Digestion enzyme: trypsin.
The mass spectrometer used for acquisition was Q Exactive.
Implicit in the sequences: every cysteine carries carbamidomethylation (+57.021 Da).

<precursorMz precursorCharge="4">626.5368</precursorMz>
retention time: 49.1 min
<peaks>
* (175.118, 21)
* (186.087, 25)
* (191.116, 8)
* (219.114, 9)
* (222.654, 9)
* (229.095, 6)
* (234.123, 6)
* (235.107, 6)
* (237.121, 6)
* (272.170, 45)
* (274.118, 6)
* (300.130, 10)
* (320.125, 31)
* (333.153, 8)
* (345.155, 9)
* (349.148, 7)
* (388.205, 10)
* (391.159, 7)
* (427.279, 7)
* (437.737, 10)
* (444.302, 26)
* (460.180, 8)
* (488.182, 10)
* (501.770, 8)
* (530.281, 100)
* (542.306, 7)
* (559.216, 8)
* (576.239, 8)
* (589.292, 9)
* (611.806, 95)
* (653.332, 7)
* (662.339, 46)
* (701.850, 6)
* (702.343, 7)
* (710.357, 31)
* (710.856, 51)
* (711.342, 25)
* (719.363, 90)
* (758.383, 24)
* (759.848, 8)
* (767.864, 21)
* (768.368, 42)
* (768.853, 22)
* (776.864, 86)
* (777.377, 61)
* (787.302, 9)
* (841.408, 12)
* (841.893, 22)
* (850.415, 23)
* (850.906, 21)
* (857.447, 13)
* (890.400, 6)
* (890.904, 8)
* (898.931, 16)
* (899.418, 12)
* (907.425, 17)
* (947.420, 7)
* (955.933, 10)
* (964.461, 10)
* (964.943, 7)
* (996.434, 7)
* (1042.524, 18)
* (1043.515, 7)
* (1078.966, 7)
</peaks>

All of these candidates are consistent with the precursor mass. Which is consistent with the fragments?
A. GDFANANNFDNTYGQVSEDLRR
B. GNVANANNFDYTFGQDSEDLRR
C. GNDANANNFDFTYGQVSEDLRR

GDFANANNFDNTYGQVSEDLRR (A).

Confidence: near certain
Fragment ions: {"175.118": "y(1)", "186.087": "int. AN", "191.116": "int. FA-CO", "219.114": "int. FA", "222.654": "y(3) 2+", "300.130": "int. NAN", "320.125": "b(3)", "333.153": "int. FAN", "349.148": "int. YGQ", "388.205": "y(6) 2+", "391.159": "b(4)", "427.279": "y(3)-NH3", "437.737": "y(7) 2+", "444.302": "y(3)", "488.182": "b(5)-NH3", "501.770": "y(8) 2+", "530.281": "y(9) 2+", "542.306": "y(4)-NH3", "559.216": "b(6)-NH3", "576.239": "b(6)", "611.806": "y(10) 2+", "653.332": "y(11)-H2O 2+", "662.339": "y(11) 2+", "710.357": "y(12)-H2O 2+", "710.856": "y(12)-NH3 2+", "719.363": "y(12) 2+", "758.383": "y(6)-NH3", "767.864": "y(13)-H2O 2+", "768.368": "y(13)-NH3 2+", "776.864": "y(13) 2+", "787.302": "b(8)-NH3", "841.408": "y(14)-H2O 2+", "841.893": "y(14)-NH3 2+", "850.415": "y(14) 2+", "857.447": "y(7)-NH3", "898.931": "y(15)-NH3 2+", "907.425": "y(15) 2+", "955.933": "y(16)-NH3 2+", "964.461": "y(16) 2+", "1042.524": "y(9)-NH3"}